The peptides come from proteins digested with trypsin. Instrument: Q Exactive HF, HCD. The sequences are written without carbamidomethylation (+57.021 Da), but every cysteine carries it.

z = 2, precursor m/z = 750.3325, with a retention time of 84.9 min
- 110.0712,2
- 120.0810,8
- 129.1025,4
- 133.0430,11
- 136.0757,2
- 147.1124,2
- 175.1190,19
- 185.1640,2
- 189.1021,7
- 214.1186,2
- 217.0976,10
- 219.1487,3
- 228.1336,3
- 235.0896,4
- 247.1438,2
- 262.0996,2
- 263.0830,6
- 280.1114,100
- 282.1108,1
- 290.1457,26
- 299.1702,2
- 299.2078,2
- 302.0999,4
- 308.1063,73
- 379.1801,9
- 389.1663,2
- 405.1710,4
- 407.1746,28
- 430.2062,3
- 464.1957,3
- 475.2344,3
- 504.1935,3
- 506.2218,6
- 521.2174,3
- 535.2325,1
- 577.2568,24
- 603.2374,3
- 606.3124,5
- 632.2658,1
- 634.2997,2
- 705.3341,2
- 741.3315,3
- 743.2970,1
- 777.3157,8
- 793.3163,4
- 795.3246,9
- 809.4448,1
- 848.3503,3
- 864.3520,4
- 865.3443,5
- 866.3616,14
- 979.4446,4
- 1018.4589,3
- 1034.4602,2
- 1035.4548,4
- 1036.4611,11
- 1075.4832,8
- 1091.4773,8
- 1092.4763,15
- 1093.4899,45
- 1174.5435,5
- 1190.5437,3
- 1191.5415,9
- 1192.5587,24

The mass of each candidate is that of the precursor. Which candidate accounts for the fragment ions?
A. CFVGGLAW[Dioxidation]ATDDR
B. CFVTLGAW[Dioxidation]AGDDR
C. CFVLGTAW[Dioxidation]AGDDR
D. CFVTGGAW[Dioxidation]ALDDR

(A)
The matched b and y ions number 17 for A, 7 for B, 7 for C and 7 for D.

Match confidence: fairly high, 90%
Fragment assignments: 120.0810 [imm F]; 133.0430 [a1]; 175.1190 [y1]; 214.1186 [int VGG]; 219.1487 [int FV-CO]; 228.1336 [int GGL]; 247.1438 [int FV]; 280.1114 [a2]; 290.1457 [y2]; 299.1702 [int GGLA]; 308.1063 [b2]; 379.1801 [a3]; 389.1663 [b3-H2O]; 405.1710 [y3]; 407.1746 [b3]; 464.1957 [b4]; 506.2218 [y4]; 521.2174 [b5]; 577.2568 [y5]; 634.2997 [b6]; 705.3341 [b7]; 741.3315 [prec-H2O^2+]; 777.3157 [y6-H2O]; 795.3246 [y6]; 848.3503 [y7-H2O]; 866.3616 [y7]; 979.4446 [y8]; 1018.4589 [y9-H2O]; 1036.4611 [y9]; 1075.4832 [y10-H2O]; 1093.4899 [y10]; 1174.5435 [y11-H2O]; 1192.5587 [y11]